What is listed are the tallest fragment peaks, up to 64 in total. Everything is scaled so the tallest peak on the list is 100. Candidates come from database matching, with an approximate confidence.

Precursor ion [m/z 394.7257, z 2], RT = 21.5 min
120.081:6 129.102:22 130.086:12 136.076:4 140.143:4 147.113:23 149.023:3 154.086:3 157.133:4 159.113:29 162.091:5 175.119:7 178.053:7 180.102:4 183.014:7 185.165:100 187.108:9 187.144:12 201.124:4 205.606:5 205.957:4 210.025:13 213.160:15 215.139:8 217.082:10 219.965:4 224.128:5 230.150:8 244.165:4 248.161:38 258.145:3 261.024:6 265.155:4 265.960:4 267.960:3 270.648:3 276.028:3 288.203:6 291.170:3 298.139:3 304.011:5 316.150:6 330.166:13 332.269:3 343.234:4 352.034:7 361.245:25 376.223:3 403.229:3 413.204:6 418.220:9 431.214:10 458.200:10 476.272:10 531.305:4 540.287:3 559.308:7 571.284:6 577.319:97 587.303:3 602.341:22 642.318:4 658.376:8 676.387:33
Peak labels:
* 175.12 = y1
* 418.22 = y3
* 531.31 = y4
* 602.34 = y5
* 187.11 = b2
* 258.15 = b3
* 159.11 = a2
* 230.15 = a3
Assignment: SVAIWGR (prob. 0.90)
PTMs: none; Chemical formula: C36H57N11O9; Intensity explained: 13%; Residues whose order the peaks leave open: S1-V2, W5-G6

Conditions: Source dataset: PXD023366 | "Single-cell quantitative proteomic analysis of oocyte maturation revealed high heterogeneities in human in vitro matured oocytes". The sample material stems from Homo sapiens. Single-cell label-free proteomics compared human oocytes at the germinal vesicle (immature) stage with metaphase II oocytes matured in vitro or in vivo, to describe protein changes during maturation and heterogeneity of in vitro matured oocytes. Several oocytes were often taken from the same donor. Single oocytes lysed in RapiGest, reduced with DTT, alkylated with iodoacetamide, digested with trypsin, desalted on StageTips; label-free LC-MS/MS on a Q Exactive HF. Conditions of this sample: material: oocyte (single cell); time: germinal vesicle stage; treatment: none (immature). The protease used was trypsin. Spectra from Q Exactive HF, fragmentation method HCD.